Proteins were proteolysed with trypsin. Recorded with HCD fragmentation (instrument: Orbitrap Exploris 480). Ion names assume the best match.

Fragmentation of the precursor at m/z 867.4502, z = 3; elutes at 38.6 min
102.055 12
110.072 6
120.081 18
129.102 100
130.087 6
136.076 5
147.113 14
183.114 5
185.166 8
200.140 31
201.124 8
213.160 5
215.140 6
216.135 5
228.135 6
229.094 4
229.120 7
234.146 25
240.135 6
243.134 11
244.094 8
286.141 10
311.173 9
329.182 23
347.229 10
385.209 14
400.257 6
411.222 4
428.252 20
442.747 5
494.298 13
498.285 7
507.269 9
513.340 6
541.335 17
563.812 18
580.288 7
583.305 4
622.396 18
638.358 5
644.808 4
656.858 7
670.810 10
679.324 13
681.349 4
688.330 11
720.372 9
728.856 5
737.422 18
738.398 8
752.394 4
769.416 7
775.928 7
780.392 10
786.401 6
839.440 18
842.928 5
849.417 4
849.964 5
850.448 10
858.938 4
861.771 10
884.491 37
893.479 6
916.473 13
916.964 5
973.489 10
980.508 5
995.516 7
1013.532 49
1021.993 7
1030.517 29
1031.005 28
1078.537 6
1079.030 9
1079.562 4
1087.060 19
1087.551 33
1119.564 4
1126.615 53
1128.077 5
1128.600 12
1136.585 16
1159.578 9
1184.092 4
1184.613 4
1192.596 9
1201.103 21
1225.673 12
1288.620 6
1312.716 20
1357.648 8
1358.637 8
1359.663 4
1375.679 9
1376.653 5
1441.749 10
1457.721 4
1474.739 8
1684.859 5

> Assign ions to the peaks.
- 147.113: y1
- 234.146: y2
- 347.229: y3
- 494.298: y4
- 622.396: y5
- 737.422: y6
- 884.491: y7
- 442.747: y7²⁺
- 1013.532: y8
- 507.269: y8²⁺
- 1126.615: y9
- 563.812: y9²⁺
- 1225.673: y10
- 1312.716: y11
- 656.858: y11²⁺
- 1441.749: y12
- 1684.859: y14
- 842.928: y14²⁺
- 973.489: y16²⁺
- 1087.060: y18²⁺
- 1136.585: y19²⁺
- 1201.103: y20²⁺
- 200.140: b2
- 329.182: b3
- 428.252: b4
- 541.335: b5
- 769.416: b7
- 385.209: b7²⁺
- 1030.517: b9
- 1159.578: b10
- 580.288: b10²⁺
- 1288.620: b11
- 644.808: b11²⁺
- 688.330: b12²⁺
- 1474.739: b13
- 858.938: b15²⁺
- 1184.092: b20²⁺
- 129.102: y1-H2O
- 130.087: y1-NH3
- 216.135: y2-H2O
- 995.516: y8-H2O
- 1021.993: y17-NH3²⁺
- 1078.537: y18-NH3²⁺
- 1128.077: y19-NH3²⁺
- 1192.596: y20-NH3²⁺
- 183.114: b2-NH3
- 311.173: b3-H2O
- 411.222: b4-NH3
- 638.358: b6-NH3
- 752.394: b7-NH3
- 1357.648: b12-H2O
- 1358.637: b12-NH3
- 679.324: b12-H2O²⁺
- 728.856: b13-H2O²⁺
- 400.257: a4
- 513.340: a5
- 861.771: precursor-NH3³⁺
- 185.166: int. VL-CO
- 201.124: int. LS
- 213.160: int. VL
- 215.140: int. LE-CO
- 228.135: int. LN
- 229.094: int. NN
- 229.120: int. EV
- 243.134: int. LE
- 244.094: int. NE
- 102.055: imm. E
- 120.081: imm. F
- 1079.030: y18-NH3²⁺ M+1

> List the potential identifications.
AKEVLNNFNEESVLEFDKFLSK - 99%

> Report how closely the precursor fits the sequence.
The error is +4.5 ppm, given a calculated m/z of 867.4463.

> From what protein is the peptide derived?
Triphosphoribosyl-dephospho-CoA synthetase related protein (MMP0213, Q6M0Q6, Methanococcus maripaludis), residues 238 to 259.